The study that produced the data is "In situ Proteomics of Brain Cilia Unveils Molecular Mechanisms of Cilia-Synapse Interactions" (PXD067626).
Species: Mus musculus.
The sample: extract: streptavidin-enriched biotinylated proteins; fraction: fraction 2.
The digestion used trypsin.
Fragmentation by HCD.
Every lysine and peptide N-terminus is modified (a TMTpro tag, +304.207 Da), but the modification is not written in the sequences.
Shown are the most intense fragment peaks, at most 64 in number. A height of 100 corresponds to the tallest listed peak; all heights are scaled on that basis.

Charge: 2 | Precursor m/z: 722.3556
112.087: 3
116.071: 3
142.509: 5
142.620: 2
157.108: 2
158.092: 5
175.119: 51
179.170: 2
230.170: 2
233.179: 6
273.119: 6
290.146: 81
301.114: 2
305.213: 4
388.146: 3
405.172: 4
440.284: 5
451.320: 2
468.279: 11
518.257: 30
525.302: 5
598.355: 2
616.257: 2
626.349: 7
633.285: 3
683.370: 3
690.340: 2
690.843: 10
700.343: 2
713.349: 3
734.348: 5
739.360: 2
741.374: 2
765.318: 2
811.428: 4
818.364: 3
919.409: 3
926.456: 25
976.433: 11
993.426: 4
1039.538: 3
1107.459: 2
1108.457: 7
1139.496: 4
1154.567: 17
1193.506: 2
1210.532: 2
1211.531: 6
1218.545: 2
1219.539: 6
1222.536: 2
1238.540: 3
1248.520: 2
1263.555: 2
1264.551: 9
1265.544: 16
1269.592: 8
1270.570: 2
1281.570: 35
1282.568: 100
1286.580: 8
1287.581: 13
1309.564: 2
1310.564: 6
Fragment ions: y1 (175.12), y2 (290.15), y3 (405.17), y4 (518.26), y5 (633.29), y7 (818.36), y8 (919.41), y9 (976.43), b1 (468.28), b2 (525.30), b3 (626.35), b4 (683.37), b5 (811.43), b6 (926.46), b7 (1039.54), b8 (1154.57), b9 (1269.59), y1-H2O (157.11), y1-NH3 (158.09), y2-NH3 (273.12), y3-NH3 (388.15), y5-NH3 (616.26), a1 (440.28), a3 (598.36), prec-H2O 2+ (713.35), internal GQD (301.11), imm R-NH3 (112.09), intact tag (305.21)
Best hit: YGTGQDIDDR (99%)
Molecular formula: C54[13C]7H95N15[15N]2O23
Calculated monoisotopic mass: 1442.6962 Da
Mass error: +0.3 ppm
Intensity explained: 52%
Backbone bonds with an ion: 9 of 9
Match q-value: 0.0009
From protein: Unconventional myosin-VI (Myo6, Q64331)
Termini: one end was not made by the enzyme